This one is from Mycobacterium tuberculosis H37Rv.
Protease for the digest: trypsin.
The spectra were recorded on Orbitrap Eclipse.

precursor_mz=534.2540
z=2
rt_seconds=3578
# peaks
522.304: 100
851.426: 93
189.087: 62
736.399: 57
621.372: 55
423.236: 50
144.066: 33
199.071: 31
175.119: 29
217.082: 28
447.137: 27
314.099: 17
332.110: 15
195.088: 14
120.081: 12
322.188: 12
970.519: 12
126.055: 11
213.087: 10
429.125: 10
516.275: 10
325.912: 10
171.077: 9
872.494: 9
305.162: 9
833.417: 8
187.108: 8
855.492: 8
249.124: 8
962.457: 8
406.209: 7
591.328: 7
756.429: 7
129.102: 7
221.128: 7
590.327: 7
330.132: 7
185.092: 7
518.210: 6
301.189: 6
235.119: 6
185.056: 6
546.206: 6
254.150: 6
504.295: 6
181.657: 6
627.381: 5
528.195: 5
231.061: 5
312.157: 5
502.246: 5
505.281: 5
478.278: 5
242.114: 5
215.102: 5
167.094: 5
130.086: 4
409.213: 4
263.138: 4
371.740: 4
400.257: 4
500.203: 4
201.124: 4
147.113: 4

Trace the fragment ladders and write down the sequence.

The precursor sits at m/z 534.2540 with charge 2+, so the neutral mass is 1066.493 Da.

The y ladder begins at 19.018 (water plus a proton) and is read from the C-terminus:
y1 175.119: +156.101 = R
y2 322.188: +147.069 = F
y3 423.236: +101.048 = T
y4 522.304: +99.068 = V
y5 621.372: +99.068 = V
y6 736.399: +115.027 = D
y7 851.426: +115.027 = D
Whole peptide (MH+) minus the last y ion: 216.07 = a gap, perhaps D + T, or E + S

Stepping through the b ions from the N-terminus, beginning from a proton (1.007):
b2 217.082: +216.075 = a gap, perhaps D + T, or E + S
b3 332.110: +115.028 = D
b4 447.137: +115.027 = D
b5 546.206: +99.069 = V

What the steps support is [216.075]DDVVTFR; they leave the rest open.

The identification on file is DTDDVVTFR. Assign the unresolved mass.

216.075: DT, 216.075 by calculation
Its calculated mass is 1066.493 Da, and the precursor gives 1066.493.

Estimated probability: 0.99
Annotated peaks: 522.304 y4, 851.426 y7, 189.087 a2, 736.399 y6, 621.372 y5, 423.236 y3, 199.071 b2-H2O, 175.119 y1, 217.082 b2, 447.137 b4, 314.099 b3-H2O, 332.110 b3, 120.081 immonium F, 322.188 y2, 429.125 b4-H2O, 305.162 y2-NH3, 833.417 y7-H2O, 187.108 int DV-CO, 249.124 int TF, 406.209 y3-NH3, 221.128 int TF-CO, 330.132 int DDV, 518.210 a5, 546.206 b5, 504.295 y4-H2O, 528.195 b5-H2O, 231.061 int DD, 505.281 y4-NH3, 215.102 int DV, 201.124 int VT